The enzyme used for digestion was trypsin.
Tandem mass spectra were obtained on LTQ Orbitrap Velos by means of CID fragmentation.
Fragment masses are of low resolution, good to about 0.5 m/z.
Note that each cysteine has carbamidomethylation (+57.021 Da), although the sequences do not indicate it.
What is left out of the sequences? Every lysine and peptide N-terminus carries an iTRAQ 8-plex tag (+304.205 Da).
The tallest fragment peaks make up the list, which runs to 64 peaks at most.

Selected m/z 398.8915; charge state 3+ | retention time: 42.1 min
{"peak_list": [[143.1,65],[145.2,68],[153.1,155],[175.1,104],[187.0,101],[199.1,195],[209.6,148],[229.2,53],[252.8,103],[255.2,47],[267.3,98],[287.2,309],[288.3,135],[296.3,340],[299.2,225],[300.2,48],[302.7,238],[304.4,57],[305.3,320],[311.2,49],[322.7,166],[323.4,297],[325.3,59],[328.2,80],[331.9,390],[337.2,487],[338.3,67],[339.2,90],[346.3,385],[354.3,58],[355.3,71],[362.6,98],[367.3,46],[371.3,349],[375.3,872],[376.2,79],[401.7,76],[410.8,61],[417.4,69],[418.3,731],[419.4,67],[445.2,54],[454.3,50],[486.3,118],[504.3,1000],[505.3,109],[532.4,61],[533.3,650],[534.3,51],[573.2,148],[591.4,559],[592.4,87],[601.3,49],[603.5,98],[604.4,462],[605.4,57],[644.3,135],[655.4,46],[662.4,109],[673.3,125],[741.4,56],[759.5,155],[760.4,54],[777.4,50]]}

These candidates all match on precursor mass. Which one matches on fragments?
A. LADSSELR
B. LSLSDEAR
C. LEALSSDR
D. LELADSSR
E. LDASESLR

Choose E, LDASESLR.

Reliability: 0.99
Explained peaks:
  175.1 y1
  252.8 y4++
  296.3 y5++
  322.7 y6-H2O++
  331.9 y6++
  337.2 b4-H2O++
  346.3 b4++
  375.3 y3
  376.2 y3 M+1
  401.7 b5-H2O++
  410.8 b5++
  418.3 b1
  419.4 b1 M+1
  445.2 b6-H2O++
  454.3 b6++
  486.3 y4-H2O
  504.3 y4
  533.3 b2
  534.3 b2 M+1
  591.4 y5
  592.4 y5 M+1
  604.4 b3
  605.4 b3 M+1
  644.3 y6-H2O
  662.4 y6
  777.4 y7